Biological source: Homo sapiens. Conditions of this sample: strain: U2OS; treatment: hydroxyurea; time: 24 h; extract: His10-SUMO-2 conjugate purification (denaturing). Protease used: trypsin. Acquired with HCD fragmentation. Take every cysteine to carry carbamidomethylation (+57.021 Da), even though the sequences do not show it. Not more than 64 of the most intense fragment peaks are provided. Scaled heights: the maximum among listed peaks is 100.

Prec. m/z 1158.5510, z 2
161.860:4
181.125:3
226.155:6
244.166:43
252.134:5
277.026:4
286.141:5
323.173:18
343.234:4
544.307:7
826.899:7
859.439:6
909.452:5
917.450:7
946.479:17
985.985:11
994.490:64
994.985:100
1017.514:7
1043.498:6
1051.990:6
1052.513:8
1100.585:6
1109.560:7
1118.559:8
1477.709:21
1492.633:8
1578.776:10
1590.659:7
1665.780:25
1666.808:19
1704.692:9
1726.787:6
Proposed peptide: (carb)-VADPGPASTGSNTTASDSLGGSVPK, probability 99%
Modified residues: carbamylation on the N-terminus
Explained intensity: 75%
Cleavages seen: 13 of 24
Protein: Ras-responsive element-binding protein 1 (RREB1, Q92766)
Precursor neutral mass: 2315.087 Da
Order not fixed by the main ion series: V1-A2, P4-G5, P6-A7, G10-T13, D17-L19, G20-S22, P24-K25
Peak identities:
y2-H2O 226.155
y2 244.166
int(PGP) 252.134
y3 343.234
y6 544.307
y9 859.439
y20++ 917.450
y10 946.479
y22-NH3++ 985.985
y22++ 994.490
y22++ isotope 994.985
y11 1017.514
y23-NH3++ 1043.498
y23++ 1051.990
y12 1118.559
y16 1477.709
y17 1578.776
y18 1665.780